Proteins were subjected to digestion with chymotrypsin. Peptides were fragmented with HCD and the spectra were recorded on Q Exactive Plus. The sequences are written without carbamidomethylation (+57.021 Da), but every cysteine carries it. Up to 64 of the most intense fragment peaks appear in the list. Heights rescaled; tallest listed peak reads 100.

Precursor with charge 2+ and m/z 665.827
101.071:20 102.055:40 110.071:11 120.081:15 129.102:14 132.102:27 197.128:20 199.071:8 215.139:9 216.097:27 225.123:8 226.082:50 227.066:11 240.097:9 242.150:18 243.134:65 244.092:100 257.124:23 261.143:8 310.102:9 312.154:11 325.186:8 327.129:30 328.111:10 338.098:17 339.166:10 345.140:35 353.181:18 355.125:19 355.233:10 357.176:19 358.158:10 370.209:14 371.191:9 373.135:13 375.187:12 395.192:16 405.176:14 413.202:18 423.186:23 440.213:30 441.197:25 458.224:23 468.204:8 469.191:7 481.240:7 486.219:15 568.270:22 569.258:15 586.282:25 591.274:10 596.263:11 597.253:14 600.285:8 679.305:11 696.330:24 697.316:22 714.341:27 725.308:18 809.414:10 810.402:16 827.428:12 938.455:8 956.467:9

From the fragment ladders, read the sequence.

Precursor m/z 665.827 at 2+ works out to 1329.639 Da neutral mass.

y series, read from the C-terminus, starting from water plus a proton (19.018):
y1 132.102: +113.084 = L/I
y2 261.143: +129.041 = E
y3 375.187: +114.044 = N
Delta (MH+ - last y): 955.46 = a gap, left open

b ions in order from the N-terminus, measured from a proton (1.007):
b2 244.092: +243.085 = a gap, perhaps D + Q, or E + N, or G + W
b3 345.140: +101.048 = T
b4 458.224: +113.084 = L/I
b5 586.282: +128.058 = Q
b6 714.341: +128.059 = Q
b7 827.428: +113.087 = L/I
b8 956.467: +129.039 = E
MH+ less water exceeds the last b ion by 356.17, corresponding to a gap, left open

Partial sequence: {243.085}TLQQLENEL. L is written for L/I.

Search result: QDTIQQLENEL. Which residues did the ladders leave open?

243.085: QD, 243.086 by calculation
The peptide's calculated mass is 1329.641 Da.

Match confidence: confident, 99%
Assigned peaks:
| m/z | ion |
|---|---|
| 132.102 | y1 |
| 261.143 | y2 |
| 375.187 | y3 |
| 244.092 | b2 |
| 345.140 | b3 |
| 458.224 | b4 |
| 586.282 | b5 |
| 714.341 | b6 |
| 827.428 | b7 |
| 956.467 | b8 |
| 243.134 | y2-H2O |
| 357.176 | y3-H2O |
| 358.158 | y3-NH3 |
| 486.219 | y4-H2O |
| 600.285 | y5-NH3 |
| 226.082 | b2-H2O |
| 227.066 | b2-NH3 |
| 327.129 | b3-H2O |
| 328.111 | b3-NH3 |
| 440.213 | b4-H2O |
| 441.197 | b4-NH3 |
| 568.270 | b5-H2O |
| 569.258 | b5-NH3 |
| 696.330 | b6-H2O |
| 697.316 | b6-NH3 |
| 809.414 | b7-H2O |
| 810.402 | b7-NH3 |
| 938.455 | b8-H2O |
| 101.071 | a1 |
| 216.097 | a2 |
| 197.128 | internal-TI-H2O |
| 215.139 | internal-TI |
| 242.150 | internal-IQ |
| 257.124 | internal-QQ |
| 353.181 | internal-QLE-H2O |
| 355.125 | internal-ENE-H2O |
| 370.209 | internal-IQQ |
| 371.191 | internal-QLE |
| 373.135 | internal-ENE |
| 102.055 | imm. E |